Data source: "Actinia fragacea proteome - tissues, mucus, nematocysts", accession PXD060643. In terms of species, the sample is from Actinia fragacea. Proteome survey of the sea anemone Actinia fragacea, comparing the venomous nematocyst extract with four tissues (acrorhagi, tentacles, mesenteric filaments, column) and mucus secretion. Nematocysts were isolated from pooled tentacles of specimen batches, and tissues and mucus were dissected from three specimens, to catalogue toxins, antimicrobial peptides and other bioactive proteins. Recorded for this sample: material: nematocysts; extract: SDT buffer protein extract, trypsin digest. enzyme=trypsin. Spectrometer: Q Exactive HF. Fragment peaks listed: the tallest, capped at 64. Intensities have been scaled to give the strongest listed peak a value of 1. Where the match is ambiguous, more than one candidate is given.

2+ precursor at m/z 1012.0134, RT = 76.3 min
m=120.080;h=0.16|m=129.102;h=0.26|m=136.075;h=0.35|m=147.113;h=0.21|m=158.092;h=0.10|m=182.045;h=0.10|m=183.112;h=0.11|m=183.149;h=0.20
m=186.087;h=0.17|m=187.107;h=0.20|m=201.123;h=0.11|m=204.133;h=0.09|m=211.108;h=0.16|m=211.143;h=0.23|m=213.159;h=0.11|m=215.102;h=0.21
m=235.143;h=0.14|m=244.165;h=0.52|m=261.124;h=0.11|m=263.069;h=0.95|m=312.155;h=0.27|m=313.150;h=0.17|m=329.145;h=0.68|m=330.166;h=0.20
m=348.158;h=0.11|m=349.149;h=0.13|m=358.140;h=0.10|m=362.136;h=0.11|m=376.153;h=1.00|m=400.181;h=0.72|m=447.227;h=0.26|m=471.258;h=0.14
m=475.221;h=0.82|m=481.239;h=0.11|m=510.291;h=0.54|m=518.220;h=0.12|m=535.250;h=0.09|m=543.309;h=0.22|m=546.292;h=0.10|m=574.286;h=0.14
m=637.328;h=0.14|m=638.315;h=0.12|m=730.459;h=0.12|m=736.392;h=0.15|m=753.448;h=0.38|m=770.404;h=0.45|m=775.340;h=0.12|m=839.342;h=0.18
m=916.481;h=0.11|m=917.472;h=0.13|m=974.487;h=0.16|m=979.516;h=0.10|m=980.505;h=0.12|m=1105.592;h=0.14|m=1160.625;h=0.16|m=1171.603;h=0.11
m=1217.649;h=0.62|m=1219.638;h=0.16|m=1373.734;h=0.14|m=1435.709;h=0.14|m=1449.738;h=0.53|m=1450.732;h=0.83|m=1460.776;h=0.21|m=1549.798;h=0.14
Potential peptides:
1. DM(+15.99)IVVPEMIGSVVGVYNGK - 99%
Modifications: oxidation on M2; Error: -2.1 ppm; Explained intensity: 46%; Neutral mass: 2022.012 Da
Fragment ions:
mz,ion
147.11,y1+
204.13,y2+
481.24,y4+
637.33,y6+
736.39,y7+
979.52,y10+
1449.74,y14+
263.07,b2+
376.15,b3+
475.22,b4+
574.29,b5+
129.10,y1-H2O+
187.11,y2-NH3+
312.16,b3-CH4SO+
358.14,b3-H2O+
510.29,b5-CH4SO+
980.51,b9-CH4SO+
348.16,a3+
447.23,a4+
546.29,a5+
136.08,Imm-Y
1450.73,y14+ isotope